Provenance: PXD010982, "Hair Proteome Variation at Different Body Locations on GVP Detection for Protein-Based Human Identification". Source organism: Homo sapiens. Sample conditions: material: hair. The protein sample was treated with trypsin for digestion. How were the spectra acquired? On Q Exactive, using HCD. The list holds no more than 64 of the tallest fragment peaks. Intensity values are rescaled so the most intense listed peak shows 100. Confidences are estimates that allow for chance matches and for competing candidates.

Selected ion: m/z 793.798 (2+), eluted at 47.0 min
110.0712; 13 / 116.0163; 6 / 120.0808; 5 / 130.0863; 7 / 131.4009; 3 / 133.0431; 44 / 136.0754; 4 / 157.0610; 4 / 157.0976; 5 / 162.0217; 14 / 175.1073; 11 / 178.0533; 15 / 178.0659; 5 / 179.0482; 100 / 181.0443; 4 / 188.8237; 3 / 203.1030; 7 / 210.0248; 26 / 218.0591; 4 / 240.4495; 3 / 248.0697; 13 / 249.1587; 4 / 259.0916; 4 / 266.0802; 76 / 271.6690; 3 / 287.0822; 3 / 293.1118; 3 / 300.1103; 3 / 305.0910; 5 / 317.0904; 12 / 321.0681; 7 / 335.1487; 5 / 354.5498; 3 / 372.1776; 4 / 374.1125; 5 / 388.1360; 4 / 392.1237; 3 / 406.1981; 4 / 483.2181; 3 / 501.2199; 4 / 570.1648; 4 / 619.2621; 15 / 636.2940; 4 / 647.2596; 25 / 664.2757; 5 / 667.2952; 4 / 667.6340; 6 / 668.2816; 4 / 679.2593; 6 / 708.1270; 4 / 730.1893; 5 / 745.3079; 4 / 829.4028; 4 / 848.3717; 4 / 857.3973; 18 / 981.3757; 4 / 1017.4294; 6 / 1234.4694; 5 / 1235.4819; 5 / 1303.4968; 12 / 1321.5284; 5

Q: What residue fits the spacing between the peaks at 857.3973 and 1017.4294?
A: The spacing comes out at 160.0321. That corresponds to cysteine (C) with carbamidomethylation, residue mass 160.0306.

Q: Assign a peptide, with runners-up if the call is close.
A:
  TTC[Carbamidomethyl]FHPIC[Carbamidomethyl]C[Carbamidomethyl]GSSC[Carbamidomethyl] (99%)

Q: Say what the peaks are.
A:
y1 179.0482
y2 266.0802
imm(C(cam)) 133.0431
b5 647.2596
b7 857.3973
a5 619.2621
imm(H) 110.0712
y2-H2O 248.0697
b11-H2O 1303.4968
a2 175.1073
b2 203.1030
internal C[Carbamidomethyl]C[Carbamidomethyl] 321.0681
b8 1017.4294
imm(F) 120.0808
b10 M+1 1235.4819
internal C[Carbamidomethyl]GS 305.0910
y6 730.1893
b10 1234.4694
a7 829.4028
y5 570.1648
internal C[Carbamidomethyl]G 218.0591
y4-H2O 392.1237
internal C[Carbamidomethyl]GS-H2O 287.0822